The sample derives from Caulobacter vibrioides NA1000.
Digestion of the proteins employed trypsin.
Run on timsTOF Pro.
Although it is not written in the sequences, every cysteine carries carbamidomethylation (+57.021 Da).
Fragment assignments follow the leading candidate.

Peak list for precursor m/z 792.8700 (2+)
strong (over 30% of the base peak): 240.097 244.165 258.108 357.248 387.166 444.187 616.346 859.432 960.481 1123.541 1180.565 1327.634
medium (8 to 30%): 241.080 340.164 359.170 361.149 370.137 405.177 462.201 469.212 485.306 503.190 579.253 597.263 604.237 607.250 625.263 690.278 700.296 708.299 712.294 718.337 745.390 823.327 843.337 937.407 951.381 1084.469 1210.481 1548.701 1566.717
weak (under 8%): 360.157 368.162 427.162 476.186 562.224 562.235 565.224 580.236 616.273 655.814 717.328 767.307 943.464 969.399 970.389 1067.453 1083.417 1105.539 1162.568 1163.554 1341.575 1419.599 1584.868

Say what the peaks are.
y_2+ = 244.165; y_3+ = 357.248; y_4+ = 485.306; y_5+ = 616.346; y_6+ = 745.390; y_7+ = 859.432; y_8+ = 960.481; y_9+ = 1123.541; y_10+ = 1180.565; y_11+ = 1327.634; b_2+ = 258.108; b_3+ = 405.177; b_4+ = 462.201; b_5+ = 625.263; b_8+ = 969.399; b_11+ = 1341.575; y_8-NH3+ = 943.464; y_9-H2O+ = 1105.539; y_10-H2O+ = 1162.568; y_11-NH3++ = 655.814; b_2-H2O+ = 240.097; b_2-NH3+ = 241.080; b_3-H2O+ = 387.166; b_4-H2O+ = 444.187; b_5-H2O+ = 607.250; b_6-H2O+ = 708.299; b_7-NH3+ = 823.327; b_8-H2O+ = 951.381; b_9-NH3+ = 1083.417; b_10-H2O+ = 1210.481; a_5+ = 597.263; FGY internal = 368.162; NEMQ internal = 503.190

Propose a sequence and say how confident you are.
EQFGYTNEMQIPK
P(correct): 0.99

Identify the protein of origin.
Large ribosomal subunit protein uL5 (rplE, B8H4E6), residues 24 to 36.

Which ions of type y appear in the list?
y2, y3, y4, y5, y6, y7, y8, y9, y10 and y11.